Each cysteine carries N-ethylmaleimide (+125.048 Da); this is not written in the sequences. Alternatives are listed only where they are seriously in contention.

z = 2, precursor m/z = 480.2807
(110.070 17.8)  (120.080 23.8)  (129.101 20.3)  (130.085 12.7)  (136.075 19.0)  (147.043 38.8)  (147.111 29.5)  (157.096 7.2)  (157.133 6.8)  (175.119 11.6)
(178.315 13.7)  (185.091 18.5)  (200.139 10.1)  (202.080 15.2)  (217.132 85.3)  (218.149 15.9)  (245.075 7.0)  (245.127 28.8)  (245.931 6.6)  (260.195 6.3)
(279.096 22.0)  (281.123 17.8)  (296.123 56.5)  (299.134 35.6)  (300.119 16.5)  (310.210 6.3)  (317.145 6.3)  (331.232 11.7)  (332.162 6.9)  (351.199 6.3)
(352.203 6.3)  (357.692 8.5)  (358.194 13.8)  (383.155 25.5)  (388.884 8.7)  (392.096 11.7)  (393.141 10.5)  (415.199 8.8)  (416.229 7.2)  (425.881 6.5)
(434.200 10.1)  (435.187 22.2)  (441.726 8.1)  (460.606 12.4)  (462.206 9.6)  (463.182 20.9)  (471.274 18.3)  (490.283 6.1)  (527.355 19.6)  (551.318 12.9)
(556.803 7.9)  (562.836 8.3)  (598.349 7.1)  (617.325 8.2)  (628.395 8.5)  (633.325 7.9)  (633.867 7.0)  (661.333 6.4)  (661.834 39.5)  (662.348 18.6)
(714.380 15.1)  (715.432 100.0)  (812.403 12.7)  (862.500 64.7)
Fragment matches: 147.111: y1, 218.149: y2, 331.232: y3, 527.355: y5, 628.395: y6, 715.432: y7, 862.500: y8, 245.127: b2, 332.162: b3, 129.101: y1-18, 130.085: y1-17, 200.139: y2-18, 415.199: b4-18, 217.132: a2, 471.274: precursor-18^2, 310.210: PVL internal, 120.080: imm. F
Call: PFSTPVLAK (prob. 0.99)
Modifications: none
Molecular formula: C46H74N10O12
Precursor mass error: -2.0 ppm
Backbone bonds with an ion: 7 of 8
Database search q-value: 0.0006

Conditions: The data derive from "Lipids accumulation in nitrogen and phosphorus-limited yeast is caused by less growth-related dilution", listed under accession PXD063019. Organisms in this study: Yarrowia lipolytica and Rhodotorula toruloides. The sample: strain: IFO0880; material: cells; method: label-free data-dependent acquisition, Orbitrap Fusion Lumos. The digest was prepared with trypsin. Fragmented by HCD.